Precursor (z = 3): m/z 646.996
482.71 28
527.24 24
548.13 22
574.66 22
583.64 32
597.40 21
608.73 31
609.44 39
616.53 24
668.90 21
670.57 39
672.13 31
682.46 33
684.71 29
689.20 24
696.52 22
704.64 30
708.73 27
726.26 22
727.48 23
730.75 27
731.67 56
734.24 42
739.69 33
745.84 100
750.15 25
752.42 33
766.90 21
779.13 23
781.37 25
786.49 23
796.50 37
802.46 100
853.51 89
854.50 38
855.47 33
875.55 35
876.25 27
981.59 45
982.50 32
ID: DGYKAFVSNLKEHIFNG (probable)
Modifications: none; Chemical formula: C89H131N23O26; Cleavages seen: 5 of 16; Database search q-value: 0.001; From protein: Probable anthranilate synthase component 1 (trp3, O94582); Residues: 213-229; Residues the ladder does not order: G2-F6, S8-H13, I14-F15, N16-G17
Explained peaks:
482.71 28 b9-H2O^2+
527.24 24 ?
548.13 22 ?
574.66 22 ?
583.64 32 ?
597.40 21 ?
608.73 31 y16^3+
609.44 39 ?
616.53 24 ?
668.90 21 ?
670.57 39 ?
672.13 31 ?
682.46 33 b6
684.71 29 ?
689.20 24 ?
696.52 22 ?
704.64 30 ?
708.73 27 ?
726.26 22 ?
727.48 23 ?
730.75 27 ?
731.67 56 ?
734.24 42 ?
739.69 33 ?
745.84 100 b13^2+
750.15 25 ?
752.42 33 ?
766.90 21 ?
779.13 23 ?
781.37 25 b7
786.49 23 ?
796.50 37 ?
802.46 100 ?
853.51 89 ?
854.50 38 ?
855.47 33 ?
875.55 35 b15^2+
876.25 27 ?
981.59 45 ?
982.50 32 ?

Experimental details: Biological source: Schizosaccharomyces pombe OY26. Experimental condition: strain: oy26; material: whole cell lysate; extract: in-gel digest with AspN. The proteins underwent Asp-N digestion. Tandem mass spectra were obtained on LTQ Orbitrap Elite by means of CID fragmentation. Expect fragment mass errors of up to 0.5 m/z.